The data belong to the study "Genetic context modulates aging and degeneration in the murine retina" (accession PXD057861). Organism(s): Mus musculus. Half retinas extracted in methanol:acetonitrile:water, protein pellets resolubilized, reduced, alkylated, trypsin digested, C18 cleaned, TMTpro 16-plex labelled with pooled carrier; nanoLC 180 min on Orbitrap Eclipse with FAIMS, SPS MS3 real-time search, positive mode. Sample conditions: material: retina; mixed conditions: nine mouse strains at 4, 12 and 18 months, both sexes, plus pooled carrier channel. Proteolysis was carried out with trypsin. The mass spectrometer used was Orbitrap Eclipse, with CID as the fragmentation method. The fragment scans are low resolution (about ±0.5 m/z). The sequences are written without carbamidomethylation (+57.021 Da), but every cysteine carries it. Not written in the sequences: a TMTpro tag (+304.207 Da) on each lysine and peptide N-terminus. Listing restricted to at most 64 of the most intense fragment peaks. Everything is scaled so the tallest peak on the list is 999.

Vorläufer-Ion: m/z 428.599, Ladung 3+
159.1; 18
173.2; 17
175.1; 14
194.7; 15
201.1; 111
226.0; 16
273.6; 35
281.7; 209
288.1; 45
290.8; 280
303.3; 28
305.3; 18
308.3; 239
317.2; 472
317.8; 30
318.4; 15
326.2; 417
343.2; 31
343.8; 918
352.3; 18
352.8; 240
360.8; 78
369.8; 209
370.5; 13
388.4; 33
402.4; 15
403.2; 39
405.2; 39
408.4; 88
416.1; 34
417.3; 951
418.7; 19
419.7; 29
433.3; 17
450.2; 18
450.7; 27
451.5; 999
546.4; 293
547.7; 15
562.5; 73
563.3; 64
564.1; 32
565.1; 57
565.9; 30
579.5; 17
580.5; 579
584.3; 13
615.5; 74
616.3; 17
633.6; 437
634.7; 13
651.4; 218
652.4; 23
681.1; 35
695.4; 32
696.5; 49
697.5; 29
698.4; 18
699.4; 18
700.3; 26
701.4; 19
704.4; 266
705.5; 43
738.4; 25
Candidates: {"GSPSSIK": 0.40, "GSPSSLK": 0.40}
Measured neutral mass: 1282.775 Da
Labelled peaks (first sequence): 451.5 = y1+, 417.3 = b6++, 317.2 = b4++, 633.6 = b4+, 326.2 = y3++, 546.4 = b3+, 308.3 = b4-H2O++, 651.4 = y3+, 369.8 = y4++, 408.4 = b6-H2O++, 652.4 = y3+ iso1, 634.7 = b4+ iso1